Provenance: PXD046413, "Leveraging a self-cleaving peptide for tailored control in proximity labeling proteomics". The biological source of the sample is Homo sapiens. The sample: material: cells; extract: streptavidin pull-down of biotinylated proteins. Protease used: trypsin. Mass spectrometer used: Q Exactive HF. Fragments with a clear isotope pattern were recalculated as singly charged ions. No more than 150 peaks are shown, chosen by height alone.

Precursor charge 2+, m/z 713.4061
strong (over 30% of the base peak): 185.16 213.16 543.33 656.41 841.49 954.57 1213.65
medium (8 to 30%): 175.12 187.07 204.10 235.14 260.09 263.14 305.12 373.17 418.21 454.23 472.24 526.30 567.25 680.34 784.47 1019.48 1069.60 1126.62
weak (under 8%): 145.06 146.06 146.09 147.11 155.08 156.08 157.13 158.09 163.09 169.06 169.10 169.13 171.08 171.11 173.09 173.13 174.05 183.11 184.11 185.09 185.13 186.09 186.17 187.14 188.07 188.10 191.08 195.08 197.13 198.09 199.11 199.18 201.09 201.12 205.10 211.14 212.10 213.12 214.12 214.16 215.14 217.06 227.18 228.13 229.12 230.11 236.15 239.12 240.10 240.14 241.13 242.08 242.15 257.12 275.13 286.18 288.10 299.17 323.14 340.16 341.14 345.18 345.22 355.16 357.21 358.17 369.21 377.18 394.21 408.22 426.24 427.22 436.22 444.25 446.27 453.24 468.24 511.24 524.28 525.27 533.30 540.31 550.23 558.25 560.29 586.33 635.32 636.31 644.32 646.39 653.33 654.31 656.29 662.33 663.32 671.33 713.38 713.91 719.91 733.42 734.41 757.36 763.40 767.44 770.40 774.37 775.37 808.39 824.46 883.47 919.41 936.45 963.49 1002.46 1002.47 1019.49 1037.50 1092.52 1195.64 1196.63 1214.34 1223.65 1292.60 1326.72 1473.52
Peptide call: VLSGDLGQLPTGIR 0.99
Molecular formula: C62H108N18O20
Mass error: -0.8 ppm
Explained intensity: 61%
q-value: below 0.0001
Protein match: Phosphoenolpyruvate carboxykinase [GTP], mitochondrial (PCK2, Q16822)
Position in protein: 32-45
Taxon: Homo sapiens
Observed mass: 1424.798 Da
Residues the ladder does not order: V1-L2, G12-I13
Ions assigned:
- internal-SG, 145.06
- y1-NH3, 158.09
- internal-LG, 171.11
- internal-LS-CO, 173.13
- y1, 175.12
- internal-LS-H2O, 183.11
- a2, 185.16
- internal-GQ, 186.09
- a2 M+1, 186.17
- internal-PT, 199.11
- internal-LS, 201.12
- internal-LP, 211.14
- b2, 213.16
- b2 M+1, 214.16
- internal-DL, 229.12
- internal-SGD-H2O, 242.08
- internal-QL, 242.15
- internal-SGD, 260.09
- internal-LGQ, 299.17
- y3, 345.22
- b4, 357.21
- internal-LPTG, 369.21
- internal-LSGD, 373.17
- a5, 444.25
- y4, 446.27
- b5-H2O, 454.23
- b5, 472.24
- y5-NH3, 526.30
- y5, 543.33
- y6, 656.41
- y7-NH3, 767.44
- b8, 770.40
- y7, 784.47
- y8-NH3, 824.46
- y8, 841.49
- y9, 954.57
- y10, 1069.60
- y11, 1126.62
- y12-H2O, 1195.64
- y12-NH3, 1196.63
- y12, 1213.65